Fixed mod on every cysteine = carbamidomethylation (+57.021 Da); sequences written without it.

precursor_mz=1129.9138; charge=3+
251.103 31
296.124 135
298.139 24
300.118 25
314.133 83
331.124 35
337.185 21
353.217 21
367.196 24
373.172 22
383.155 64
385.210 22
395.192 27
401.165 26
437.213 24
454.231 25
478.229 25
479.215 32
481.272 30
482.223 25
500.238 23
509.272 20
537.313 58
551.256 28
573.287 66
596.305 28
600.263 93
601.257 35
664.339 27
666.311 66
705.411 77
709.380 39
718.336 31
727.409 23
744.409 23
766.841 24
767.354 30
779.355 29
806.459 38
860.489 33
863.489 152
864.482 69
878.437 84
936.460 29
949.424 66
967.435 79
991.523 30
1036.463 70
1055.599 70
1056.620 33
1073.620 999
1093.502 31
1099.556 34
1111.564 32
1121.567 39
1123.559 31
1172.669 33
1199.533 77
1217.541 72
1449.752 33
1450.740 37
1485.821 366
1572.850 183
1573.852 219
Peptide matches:
* YSLNTDSSVSYIDSAVISPDTVPLGTGTSILSK | 0.90
PTMs: none; Monoisotopic mass: 3386.6981 Da; Precursor error: +6.3 ppm; Intensity explained: 68%; Backbone bonds with an ion: 11 of 32; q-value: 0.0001; Species: Homo sapiens; Precursor neutral mass: 3386.720 Da; Stretches of unproven order: Y1-S2, L3-N4, T5-V9, S10-Y11, I12-I17, P19-T21, P23-L24, G27-K33
Explained peaks: y7 (705.411), y7²⁺ (353.217), y8 (806.459), y9 (863.489), y11 (1073.620), y11²⁺ (537.313), y12 (1172.669), y15 (1485.821), y16 (1572.850), b2 (251.103), b4 (478.229), b9 (967.435), b11 (1217.541), y11-H2O (1055.599), b9-H2O (949.424), b10-H2O (1036.463), b11-H2O (1199.533), int PDT-H2O (296.124), int SPD (300.118), int PDT (314.133), int NTD (331.124), int DSAV (373.172), int SPDT (401.165), int SYID (479.215), y16 13C (1573.852)

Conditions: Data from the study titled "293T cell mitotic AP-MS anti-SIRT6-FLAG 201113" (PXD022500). The biological material was derived from Homo sapiens. Conditions of this sample: strain: HEK293T; material: cells; treatment: paclitaxel (mitotic arrest); time: mitosis; medium: DMEM with 10% fetal bovine serum; extract: anti-FLAG immunoprecipitation, in-gel digest. The digesting enzyme was trypsin. The spectra come from Q Exactive HF, and fragmentation was by HCD.